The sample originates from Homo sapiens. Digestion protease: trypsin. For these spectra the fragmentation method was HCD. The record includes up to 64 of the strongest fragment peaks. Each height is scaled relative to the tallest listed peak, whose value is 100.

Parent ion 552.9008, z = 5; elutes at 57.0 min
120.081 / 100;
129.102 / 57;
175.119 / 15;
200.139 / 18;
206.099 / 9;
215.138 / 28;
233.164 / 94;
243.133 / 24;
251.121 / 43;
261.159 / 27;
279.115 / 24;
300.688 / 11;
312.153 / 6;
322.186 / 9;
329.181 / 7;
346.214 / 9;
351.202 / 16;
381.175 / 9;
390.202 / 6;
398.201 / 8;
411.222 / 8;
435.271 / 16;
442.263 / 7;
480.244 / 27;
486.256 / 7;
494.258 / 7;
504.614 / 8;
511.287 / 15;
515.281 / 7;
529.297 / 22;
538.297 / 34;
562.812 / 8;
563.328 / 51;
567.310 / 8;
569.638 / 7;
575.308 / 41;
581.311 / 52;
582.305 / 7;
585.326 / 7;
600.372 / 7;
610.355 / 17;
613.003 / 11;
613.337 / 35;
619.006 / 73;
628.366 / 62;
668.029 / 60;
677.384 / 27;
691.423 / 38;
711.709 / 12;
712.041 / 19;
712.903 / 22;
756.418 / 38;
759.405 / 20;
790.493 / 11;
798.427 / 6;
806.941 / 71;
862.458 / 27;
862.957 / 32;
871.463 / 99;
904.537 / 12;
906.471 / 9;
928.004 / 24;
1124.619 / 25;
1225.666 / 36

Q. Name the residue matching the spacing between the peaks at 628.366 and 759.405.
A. The spacing comes out at 131.039. That corresponds to methionine (M), residue mass 131.040.

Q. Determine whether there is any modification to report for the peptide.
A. Nope.

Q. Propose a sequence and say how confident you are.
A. AKELSVMFIETSAKTGYNVKQLFR, probability 0.99

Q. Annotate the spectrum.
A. 120.08 imm(F), 175.12 y1, 200.14 b2, 215.14 internal EL-28, 233.16 internal FI-28, 243.13 internal EL, 251.12 internal MF-28, 261.16 internal FI, 279.12 internal MF, 312.15 b3-17, 322.19 y2, 329.18 b3, 346.21 y5(2+), 390.20 internal FIE, 435.27 y3, 442.26 b4, 504.61 y13(3+), 511.29 b5-18, 529.30 b5, 538.30 y14(3+), 562.81 y9(2+), 563.33 y4, 581.31 y15(3+), 600.37 a6, 610.36 b6-18, 613.34 y10(2+), 619.01 y16(3+), 628.37 b6, 668.03 y17(3+), 677.38 y11(2+), 691.42 y5, 711.71 y18(3+), 712.04 y18(3+) M+1, 712.90 y12(2+), 756.42 y13(2+), 759.41 b7, 790.49 y6, 798.43 y14-17(2+), 806.94 y14(2+), 862.46 y15-18(2+), 862.96 y15-17(2+), 871.46 y15(2+), 904.54 y7, 906.47 b8, 928.00 y16(2+), 1124.62 y9, 1225.67 y10

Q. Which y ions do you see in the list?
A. y1, y2, y3, y4, y5, y6, y7, y9, y10, y11, y12, y13, y14, y15, y16, y17 and y18.